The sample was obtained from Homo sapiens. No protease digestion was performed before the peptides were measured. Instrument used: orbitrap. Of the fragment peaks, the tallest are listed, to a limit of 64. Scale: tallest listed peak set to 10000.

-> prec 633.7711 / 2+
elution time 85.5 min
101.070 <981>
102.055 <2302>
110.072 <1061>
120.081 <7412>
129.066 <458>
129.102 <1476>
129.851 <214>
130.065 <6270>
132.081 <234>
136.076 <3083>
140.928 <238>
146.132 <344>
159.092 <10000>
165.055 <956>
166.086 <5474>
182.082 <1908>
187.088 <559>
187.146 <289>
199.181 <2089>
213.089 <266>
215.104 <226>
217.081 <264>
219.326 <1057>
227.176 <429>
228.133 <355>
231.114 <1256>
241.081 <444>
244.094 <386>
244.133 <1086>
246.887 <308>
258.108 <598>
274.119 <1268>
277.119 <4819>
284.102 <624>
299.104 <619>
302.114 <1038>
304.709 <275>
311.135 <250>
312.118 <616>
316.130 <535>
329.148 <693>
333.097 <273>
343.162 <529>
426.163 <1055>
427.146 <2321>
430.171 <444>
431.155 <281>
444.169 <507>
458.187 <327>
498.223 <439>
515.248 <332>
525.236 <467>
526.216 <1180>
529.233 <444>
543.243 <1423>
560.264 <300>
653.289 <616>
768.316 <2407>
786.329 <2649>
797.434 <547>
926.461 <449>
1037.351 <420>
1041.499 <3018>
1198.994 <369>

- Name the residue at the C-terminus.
  Phenylalanine (F).

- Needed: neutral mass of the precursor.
  1265.528 Da, i.e. (m/z − 1.00728) × 2.

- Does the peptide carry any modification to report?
  Modifications to report: none.

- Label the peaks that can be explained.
  a1	101.070
Imm-E	102.055
Imm-F	120.081
Imm-W	159.092
y1	166.086
DV internal	215.104
VQ internal	228.133
b2-NH3	241.081
QD internal	244.094
b2	258.108
DW-CO internal	274.119
y2-H2O	277.119
DW internal	302.114
b3-H2O	311.135
b3-NH3	312.118
WE internal	316.130
b3	329.148
DVQ internal	343.162
b4-H2O	426.163
b4-NH3	427.146
QDW internal	430.171
DWE internal	431.155
b4	444.169
DVQD internal	458.187
a5	515.248
b5-H2O	525.236
b5-NH3	526.216
b5	543.243
b6-H2O	653.289
b7-H2O	768.316
b7	786.329

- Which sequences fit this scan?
  QEADVQDWEF
How sure: 0.99

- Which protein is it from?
  182 kDa tankyrase-1-binding protein (TNKS1BP1, Q9C0C2), residues 837 to 846.

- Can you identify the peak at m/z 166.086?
  m/z 166.086 = y1; the last residue (F), charge 1+.

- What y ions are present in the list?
  y1.